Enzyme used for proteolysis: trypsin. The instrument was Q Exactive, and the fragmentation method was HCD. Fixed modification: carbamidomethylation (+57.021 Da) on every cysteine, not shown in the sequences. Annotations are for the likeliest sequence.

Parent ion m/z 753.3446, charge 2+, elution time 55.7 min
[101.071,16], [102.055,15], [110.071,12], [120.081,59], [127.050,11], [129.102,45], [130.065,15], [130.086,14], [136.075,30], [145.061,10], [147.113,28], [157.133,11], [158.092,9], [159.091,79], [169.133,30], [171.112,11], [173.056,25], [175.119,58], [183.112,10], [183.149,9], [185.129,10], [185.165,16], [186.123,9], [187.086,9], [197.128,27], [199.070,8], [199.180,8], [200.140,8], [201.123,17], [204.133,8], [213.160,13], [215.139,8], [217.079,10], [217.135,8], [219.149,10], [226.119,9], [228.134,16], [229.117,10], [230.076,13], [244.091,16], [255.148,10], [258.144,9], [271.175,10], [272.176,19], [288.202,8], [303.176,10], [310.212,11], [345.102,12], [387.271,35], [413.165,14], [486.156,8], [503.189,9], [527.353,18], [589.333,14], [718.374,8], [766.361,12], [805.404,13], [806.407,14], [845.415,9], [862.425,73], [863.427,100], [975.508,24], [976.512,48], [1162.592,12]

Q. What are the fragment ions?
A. 175.119 -> y1 +R; 288.202 -> y2 +L; 387.271 -> y3 +V; 589.333 -> y5 +SD; 718.374 -> y6 +E; 805.404 -> y7 +S; 862.425 -> y8 +G; 975.508 -> y9 +L; 173.056 -> b2 +GD; 230.076 -> b3 +G; 345.102 -> b4 +D; 158.092 -> y1-NH3; 271.175 -> y2-NH3; 145.061 -> a2; 258.144 -> int(LGS); 102.055 -> imm(E); 159.091 -> imm(W)

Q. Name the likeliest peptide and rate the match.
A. GDGDWLGSESDVLR
Match probability: 0.99
Other contenders: nothing close

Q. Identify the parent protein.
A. GH11711p (CG17093, Q9VKT1), residues 1015 to 1028 (other genes whose proteins hold it: 1).